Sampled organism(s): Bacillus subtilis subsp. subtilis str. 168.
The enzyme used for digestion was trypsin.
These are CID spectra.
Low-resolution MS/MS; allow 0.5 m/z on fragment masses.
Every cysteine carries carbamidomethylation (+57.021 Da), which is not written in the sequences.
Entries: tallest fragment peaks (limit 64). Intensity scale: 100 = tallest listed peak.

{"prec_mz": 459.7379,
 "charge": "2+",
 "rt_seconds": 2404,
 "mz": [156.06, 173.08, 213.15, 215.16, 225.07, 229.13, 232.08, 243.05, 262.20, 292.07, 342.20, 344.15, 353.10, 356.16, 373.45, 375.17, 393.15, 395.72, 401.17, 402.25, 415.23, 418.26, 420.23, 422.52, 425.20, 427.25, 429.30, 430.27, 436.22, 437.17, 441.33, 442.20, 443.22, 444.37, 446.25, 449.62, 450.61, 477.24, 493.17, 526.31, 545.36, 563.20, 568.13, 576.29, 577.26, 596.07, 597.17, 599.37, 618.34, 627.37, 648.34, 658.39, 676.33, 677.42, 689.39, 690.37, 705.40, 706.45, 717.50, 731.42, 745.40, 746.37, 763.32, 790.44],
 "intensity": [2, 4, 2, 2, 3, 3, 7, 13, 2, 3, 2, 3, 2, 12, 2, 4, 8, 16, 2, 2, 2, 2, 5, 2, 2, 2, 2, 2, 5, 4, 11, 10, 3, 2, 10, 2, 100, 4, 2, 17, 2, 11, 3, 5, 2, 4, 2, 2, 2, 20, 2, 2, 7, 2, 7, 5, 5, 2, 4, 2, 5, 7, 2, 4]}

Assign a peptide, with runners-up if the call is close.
{"AGYTAVISH": "99%"}

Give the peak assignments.
- 156.06: y1
- 225.07: y2-H2O
- 243.05: y2
- 292.07: b3
- 356.16: y3
- 375.17: b4-H2O
- 393.15: b4
- 395.72: y7^2
- 436.22: a5
- 446.25: b5-H2O
- 450.61: prec-H2O^2
- 526.31: y5
- 563.20: b6
- 627.37: y6
- 648.34: a7
- 658.39: b7-H2O
- 676.33: b7
- 677.42: b7+i
- 745.40: b8-H2O
- 790.44: y7

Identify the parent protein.
Enolase (eno, P37869), residues 359 to 367.

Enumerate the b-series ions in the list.
b3, b4, b6 and b7.

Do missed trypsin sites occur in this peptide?
No site was missed.

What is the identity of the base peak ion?
What appears at m/z 450.61 is prec-H2O^2, namely the whole peptide after loss of water.